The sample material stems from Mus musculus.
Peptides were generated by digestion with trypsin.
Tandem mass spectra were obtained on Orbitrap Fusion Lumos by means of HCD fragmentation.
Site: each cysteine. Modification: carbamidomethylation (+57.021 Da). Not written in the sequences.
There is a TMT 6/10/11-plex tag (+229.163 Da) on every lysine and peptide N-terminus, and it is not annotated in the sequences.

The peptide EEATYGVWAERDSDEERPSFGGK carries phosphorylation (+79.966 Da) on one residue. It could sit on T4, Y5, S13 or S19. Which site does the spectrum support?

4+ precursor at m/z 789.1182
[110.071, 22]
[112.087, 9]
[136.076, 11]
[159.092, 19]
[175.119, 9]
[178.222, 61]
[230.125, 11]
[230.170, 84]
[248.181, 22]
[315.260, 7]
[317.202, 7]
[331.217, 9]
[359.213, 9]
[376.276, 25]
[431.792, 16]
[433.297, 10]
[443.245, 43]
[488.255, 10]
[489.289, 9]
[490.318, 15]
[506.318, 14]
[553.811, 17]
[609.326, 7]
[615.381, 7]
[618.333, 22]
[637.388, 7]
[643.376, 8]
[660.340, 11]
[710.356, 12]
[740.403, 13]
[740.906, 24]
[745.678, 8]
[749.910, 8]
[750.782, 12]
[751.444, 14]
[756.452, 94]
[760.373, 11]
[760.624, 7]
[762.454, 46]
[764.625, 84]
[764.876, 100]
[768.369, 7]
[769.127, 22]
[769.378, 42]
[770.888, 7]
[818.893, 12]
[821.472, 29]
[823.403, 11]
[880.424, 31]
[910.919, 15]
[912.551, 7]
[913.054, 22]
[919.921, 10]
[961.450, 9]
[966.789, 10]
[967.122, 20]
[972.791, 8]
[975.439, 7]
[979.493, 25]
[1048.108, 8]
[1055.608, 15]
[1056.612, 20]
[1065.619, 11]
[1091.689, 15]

Position of the modification: S13. Written out: EEATYGVWAERDS[Phospho]DEERPSFGGK. The site that agrees with y8++ at 553.811, y9++ at 618.333 and y6 at 821.472 is S13 and not S19. With the modification on S13 there is a fit to b12++ at 818.893, b6 at 880.424 and b7 at 979.493; with it on Y5 there is not. Modification at S13 explains b12++ at 818.893, b6 at 880.424 and b7 at 979.493; modification at T4 does not.

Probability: 99%
Peaks accounted for: imm. R-NH3 = 112.09 | imm. Y = 136.08 | imm. W = 159.09 | intact tag = 230.17 | a1 = 331.22 | b1 = 359.21 | y1 = 376.28 | y2 = 433.30 | b2 = 488.26 | y7++ = 489.29 | y3 = 490.32 | y8++ = 553.81 | y9-H2O++ = 609.33 | y9++ = 618.33 | y4 = 637.39 | b4 = 660.34 | y11-H3PO4++ = 710.36 | parent-H3PO4++++ = 764.63 | parent-H3PO4++++ isotope = 764.88 | b12++ = 818.89 | y6 = 821.47 | b5 = 823.40 | b6 = 880.42 | b14-H3PO4++ = 910.92 | b15-H3PO4++ = 975.44 | b7 = 979.49